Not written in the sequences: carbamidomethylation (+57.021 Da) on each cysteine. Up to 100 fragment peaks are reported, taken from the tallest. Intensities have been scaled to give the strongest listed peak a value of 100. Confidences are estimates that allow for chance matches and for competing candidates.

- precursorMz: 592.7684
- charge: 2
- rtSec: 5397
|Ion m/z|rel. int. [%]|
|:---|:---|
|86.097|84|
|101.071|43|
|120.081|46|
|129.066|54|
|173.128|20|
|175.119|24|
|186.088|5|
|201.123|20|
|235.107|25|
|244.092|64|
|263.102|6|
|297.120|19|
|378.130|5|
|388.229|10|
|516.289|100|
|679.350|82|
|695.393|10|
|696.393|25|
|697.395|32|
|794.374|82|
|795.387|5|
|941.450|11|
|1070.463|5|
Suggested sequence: GADFDYGAAAAR
Confidence: 99%
Chemical formula: C51H73N15O18 | Monoisotopic mass: 1183.5258 Da | Mass error: -3.0 ppm | Bonds covered: 7 of 11 | Taxon: Pseudomonas putida | Measured neutral mass: 1183.522 Da | Order not fixed by the main ion series: G1-A2, G7-A8
Matched peaks:
101.07 a2+
120.08 imm F
129.07 b2+
175.12 y1+
235.11 internal-DF-CO
244.09 b3+
263.10 internal-DF
378.13 internal-DFD
388.23 y4+
516.29 y6+
679.35 y7+
794.37 y8+
941.45 y9+

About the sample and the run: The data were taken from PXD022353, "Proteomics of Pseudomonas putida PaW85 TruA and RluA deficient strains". The sample comes from Pseudomonas putida KT2440. Recorded for this sample: strain: PaW85 (KT2440 isogenic); material: whole cells; genotype: truA deletion; medium: M9 glucose + casamino acids; time: mid-log phase. The sample was digested using trypsin. Acquisition was done on LTQ Orbitrap XL.